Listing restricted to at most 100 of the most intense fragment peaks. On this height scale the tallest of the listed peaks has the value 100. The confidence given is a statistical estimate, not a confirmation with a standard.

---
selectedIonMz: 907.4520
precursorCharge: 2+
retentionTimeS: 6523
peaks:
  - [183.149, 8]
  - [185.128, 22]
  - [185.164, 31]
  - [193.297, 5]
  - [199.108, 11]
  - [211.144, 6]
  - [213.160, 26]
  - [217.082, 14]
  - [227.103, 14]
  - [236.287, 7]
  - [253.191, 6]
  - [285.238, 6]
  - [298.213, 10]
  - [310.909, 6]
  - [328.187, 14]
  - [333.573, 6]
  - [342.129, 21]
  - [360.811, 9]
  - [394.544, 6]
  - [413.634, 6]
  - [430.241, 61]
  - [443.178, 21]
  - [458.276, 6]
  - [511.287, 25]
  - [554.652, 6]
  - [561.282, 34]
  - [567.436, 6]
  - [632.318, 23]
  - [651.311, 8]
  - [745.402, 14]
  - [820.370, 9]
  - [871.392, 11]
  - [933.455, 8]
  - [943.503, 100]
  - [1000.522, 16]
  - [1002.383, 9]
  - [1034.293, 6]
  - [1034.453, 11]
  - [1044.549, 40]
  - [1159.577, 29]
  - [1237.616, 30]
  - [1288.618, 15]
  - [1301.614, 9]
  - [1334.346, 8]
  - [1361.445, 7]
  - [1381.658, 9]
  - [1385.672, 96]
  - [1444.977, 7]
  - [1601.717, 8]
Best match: VLDTPEDTPTLAPSAMR - 99%
Mods: none
Elemental formula: C77H128N20O28S
Theoretical neutral mass: 1812.8928 Da
Precursor mass error: -1.8 ppm
Cleavages seen: 10 of 16
Protein: tRNA-specific 2-thiouridylase MnmA (mnmA, Q8KBD3)
Location: 38-54
Fragment matches:
y5 561.282
y6 +A 632.318
y7 +L 745.402
y9 +PT 943.503
y10 +T 1044.549
y11 +D 1159.577
y12 +E 1288.618
y13 +P 1385.672
b2 +VL 213.160
b3 +D 328.187
a2 185.164
internal LA 185.128
internal TP 199.108
internal DT 217.082
internal PE 227.103
internal PED 342.129
internal DTPE 443.178

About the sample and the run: Source species: Chlorobaculum tepidum TLS. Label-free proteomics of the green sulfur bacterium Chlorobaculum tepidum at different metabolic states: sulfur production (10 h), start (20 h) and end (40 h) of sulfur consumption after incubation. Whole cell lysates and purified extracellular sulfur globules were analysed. Sample details: material: whole cell lysate; time: 40 hours post incubation. The proteins had been digested by trypsin. Fragmentation | HCD.